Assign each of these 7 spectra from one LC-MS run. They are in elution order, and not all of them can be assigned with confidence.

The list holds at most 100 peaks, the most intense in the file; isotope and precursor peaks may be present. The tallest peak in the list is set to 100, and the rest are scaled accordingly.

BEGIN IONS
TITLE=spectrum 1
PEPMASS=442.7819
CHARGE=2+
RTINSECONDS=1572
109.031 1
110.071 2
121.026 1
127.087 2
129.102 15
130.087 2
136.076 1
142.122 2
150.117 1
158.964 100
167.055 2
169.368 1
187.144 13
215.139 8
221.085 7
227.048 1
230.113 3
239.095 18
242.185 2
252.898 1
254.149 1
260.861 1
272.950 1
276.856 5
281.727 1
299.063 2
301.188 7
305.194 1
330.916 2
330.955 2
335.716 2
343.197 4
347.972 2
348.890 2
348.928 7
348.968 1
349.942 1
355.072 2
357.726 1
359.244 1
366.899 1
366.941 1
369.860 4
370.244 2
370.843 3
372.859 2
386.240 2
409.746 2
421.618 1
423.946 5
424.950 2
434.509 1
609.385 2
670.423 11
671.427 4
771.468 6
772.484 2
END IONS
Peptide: ITGALKPGK
Match confidence: toss-up, 60%
Also possible: none close
Neutral mass: 883.549 Da
Fragment matches: 129.102: y1-H2O | 130.087: y1-NH3 | 187.144: a2 | 215.139: b2 | 230.113: int TGA | 254.149: b3-H2O | 301.188: y3 | 335.716: y7^2 | 343.197: b4 | 370.244: int GALK | 386.240: y8^2 | 670.423: y7 | 671.427: y7 isotope | 771.468: y8

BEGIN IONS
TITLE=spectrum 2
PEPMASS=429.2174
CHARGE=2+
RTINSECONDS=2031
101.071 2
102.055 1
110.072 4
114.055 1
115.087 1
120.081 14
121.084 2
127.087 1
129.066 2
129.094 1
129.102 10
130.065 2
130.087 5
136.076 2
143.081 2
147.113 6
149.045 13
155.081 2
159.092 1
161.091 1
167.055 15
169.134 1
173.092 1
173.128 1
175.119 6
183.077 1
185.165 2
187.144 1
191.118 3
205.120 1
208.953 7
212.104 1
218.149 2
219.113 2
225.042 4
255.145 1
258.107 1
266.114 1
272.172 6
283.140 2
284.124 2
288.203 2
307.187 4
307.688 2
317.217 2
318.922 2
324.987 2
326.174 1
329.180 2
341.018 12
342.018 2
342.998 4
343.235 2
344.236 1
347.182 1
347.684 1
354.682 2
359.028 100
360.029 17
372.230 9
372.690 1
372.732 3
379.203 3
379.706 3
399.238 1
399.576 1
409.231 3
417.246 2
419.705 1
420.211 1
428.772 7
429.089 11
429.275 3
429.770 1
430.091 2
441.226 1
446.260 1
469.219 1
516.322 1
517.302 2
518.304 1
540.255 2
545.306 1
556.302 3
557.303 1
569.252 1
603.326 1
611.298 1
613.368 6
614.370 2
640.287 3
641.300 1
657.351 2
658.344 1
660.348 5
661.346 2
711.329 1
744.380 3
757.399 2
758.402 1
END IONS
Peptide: [Acetyl]-ASTFHPR
Match confidence: very likely, 90%
Also possible: none close
Monoisotopic mass: 856.4192 Da | Mass error: +1.3 ppm | Matched intensity: 14% | Bonds covered: 6 of 6 | Source protein: PDZ domain-containing protein (PDZK1, A0ABI7ZKX1) | Species: Felis catus | Neutral mass: 856.420 Da
Fragment matches: 110.072: imm. H | 114.055: b1 | 120.081: imm. F | 121.084: imm. F isotope | 173.092: a2 | 175.119: y1 | 183.077: b2-H2O | 255.145: y2-NH3 | 272.172: y2 | 284.124: b3-H2O | 329.180: y5^2 | 372.690: y6^2 | 409.231: y3 | 420.211: precursor-H2O^2 | 556.302: y4 | 557.303: y4 isotope | 657.351: y5 | 744.380: y6

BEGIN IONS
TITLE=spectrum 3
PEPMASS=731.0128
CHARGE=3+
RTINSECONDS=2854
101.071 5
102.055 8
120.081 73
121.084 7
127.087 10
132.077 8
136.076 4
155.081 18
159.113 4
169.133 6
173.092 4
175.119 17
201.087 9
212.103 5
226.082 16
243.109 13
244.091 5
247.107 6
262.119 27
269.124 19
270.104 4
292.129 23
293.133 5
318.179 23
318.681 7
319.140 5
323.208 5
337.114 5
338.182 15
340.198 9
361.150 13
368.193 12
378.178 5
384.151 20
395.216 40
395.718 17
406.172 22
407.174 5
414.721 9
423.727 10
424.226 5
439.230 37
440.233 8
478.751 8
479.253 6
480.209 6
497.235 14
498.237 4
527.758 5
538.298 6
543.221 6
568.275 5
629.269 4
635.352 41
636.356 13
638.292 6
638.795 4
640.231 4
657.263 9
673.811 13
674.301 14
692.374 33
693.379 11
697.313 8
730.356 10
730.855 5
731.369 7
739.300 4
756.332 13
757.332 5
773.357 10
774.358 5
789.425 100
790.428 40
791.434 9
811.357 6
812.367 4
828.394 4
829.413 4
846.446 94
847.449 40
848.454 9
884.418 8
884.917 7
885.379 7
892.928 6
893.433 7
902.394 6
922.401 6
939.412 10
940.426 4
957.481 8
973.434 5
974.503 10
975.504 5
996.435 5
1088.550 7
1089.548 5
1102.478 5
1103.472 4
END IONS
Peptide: none found
Neutral mass: 2190.017 Da

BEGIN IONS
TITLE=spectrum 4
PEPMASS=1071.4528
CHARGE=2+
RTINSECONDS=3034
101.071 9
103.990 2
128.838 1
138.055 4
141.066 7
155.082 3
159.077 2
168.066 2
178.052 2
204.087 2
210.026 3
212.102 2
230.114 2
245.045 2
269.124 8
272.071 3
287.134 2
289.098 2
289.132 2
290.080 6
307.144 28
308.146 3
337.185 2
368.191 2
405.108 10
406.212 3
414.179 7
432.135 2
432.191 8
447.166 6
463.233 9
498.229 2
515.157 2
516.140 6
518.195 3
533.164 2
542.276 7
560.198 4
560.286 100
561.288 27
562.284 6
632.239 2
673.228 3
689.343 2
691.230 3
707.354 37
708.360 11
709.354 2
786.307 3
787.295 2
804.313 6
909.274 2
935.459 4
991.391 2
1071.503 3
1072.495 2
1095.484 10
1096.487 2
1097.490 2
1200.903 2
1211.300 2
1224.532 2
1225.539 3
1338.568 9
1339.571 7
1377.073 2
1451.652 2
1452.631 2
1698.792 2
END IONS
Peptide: GTQC[Carbamidomethyl]EDINEC[Carbamidomethyl]EVFPGVC[Carbamidomethyl]K
Match confidence: near certain, 99%
Also possible: none close
Monoisotopic mass: 2140.8864 Da | Mass error: +2.2 ppm | Matched intensity: 80% | Bonds covered: 13 of 17 | Source protein: Fibrillin 1 (FBN1, A0ABI7XLN5) | Species: Felis catus | Neutral mass: 2140.891 Da
Fragment matches: 101.071: imm. Q | 141.066: b2-H2O | 155.082: int PG | 159.077: b2 | 212.102: int TQ-H2O | 230.114: int TQ | 269.124: b3-H2O | 272.071: int C[Carbamidomethyl]E-H2O | 287.134: b3 | 289.098: int QC[Carbamidomethyl] | 289.132: y2-H2O | 290.080: int C[Carbamidomethyl]E | 307.144: y2 | 308.146: y2 isotope | 405.108: int C[Carbamidomethyl]ED | 406.212: y3 | 414.179: int PGVC[Carbamidomethyl] | 447.166: b4 | 463.233: y4 | 533.164: int QC[Carbamidomethyl]ED | 560.286: y5 | 561.288: y5 isotope | 673.228: b6-H2O | 691.230: b6 | 707.354: y6 | 708.360: y6 isotope | 786.307: b7-H2O | 787.295: b7-NH3 | 804.313: b7 | 935.459: y8 | 1095.484: y9 | 1096.487: y9 isotope | 1097.490: y9 2nd isotope | 1224.532: y10 | 1225.539: y10 isotope | 1338.568: y11 | 1339.571: y11 isotope | 1451.652: y12

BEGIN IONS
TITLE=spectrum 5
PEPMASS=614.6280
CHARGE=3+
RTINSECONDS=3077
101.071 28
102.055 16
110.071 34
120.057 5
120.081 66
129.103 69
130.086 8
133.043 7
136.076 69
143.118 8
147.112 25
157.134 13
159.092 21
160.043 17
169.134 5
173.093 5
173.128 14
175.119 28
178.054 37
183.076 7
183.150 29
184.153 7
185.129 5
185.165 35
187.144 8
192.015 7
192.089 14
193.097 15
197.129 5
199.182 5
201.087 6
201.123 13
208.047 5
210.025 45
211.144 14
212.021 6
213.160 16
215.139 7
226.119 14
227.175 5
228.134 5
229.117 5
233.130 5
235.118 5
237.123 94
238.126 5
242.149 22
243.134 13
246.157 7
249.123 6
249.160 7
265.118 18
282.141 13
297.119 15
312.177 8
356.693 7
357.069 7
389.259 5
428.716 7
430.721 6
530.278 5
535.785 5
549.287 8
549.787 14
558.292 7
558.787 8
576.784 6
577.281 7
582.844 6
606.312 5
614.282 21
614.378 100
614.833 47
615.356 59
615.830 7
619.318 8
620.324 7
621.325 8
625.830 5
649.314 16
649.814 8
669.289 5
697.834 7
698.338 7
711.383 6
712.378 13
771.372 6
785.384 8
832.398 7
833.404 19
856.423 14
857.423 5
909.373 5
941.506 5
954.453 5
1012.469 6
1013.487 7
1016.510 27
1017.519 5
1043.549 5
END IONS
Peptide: unassigned
Neutral mass: 1840.862 Da

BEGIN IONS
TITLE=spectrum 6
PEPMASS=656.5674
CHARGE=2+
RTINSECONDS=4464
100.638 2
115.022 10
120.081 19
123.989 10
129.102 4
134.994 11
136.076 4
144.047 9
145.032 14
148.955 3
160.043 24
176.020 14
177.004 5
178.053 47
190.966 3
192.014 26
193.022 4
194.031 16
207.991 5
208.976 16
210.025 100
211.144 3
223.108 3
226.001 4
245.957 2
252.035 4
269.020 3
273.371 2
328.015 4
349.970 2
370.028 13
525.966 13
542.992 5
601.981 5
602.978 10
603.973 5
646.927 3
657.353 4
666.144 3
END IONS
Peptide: no peptide assigned
Neutral mass: 1311.120 Da

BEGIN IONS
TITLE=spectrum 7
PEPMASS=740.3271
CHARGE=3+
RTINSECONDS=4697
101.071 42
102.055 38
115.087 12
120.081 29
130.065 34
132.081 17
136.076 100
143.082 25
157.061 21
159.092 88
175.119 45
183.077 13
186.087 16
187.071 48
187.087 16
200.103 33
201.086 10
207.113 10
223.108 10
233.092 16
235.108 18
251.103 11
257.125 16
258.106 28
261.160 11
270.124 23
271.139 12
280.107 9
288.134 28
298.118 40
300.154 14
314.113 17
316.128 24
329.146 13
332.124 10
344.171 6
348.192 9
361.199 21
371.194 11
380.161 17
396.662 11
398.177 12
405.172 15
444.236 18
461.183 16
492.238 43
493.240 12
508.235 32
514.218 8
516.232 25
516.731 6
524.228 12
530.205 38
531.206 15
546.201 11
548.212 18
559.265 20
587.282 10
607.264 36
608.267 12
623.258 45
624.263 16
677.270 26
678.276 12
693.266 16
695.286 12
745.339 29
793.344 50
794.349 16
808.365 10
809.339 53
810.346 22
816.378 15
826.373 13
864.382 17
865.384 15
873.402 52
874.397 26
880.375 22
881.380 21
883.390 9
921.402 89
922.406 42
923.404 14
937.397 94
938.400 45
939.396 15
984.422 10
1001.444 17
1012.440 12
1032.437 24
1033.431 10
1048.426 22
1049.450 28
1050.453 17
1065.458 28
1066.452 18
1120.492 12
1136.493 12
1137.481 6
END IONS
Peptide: no confident match
Neutral mass: 2217.959 Da

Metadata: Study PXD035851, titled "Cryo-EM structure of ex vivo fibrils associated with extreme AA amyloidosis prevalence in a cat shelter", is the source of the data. The analysed material came from Felis catus. Conditions of this sample: strain: domestic short hair; material: kidney; health: AA amyloidosis with renal failure; setting: animal shelter. The digesting enzyme was trypsin. Fragmentation by HCD; spectra measured on Q Exactive.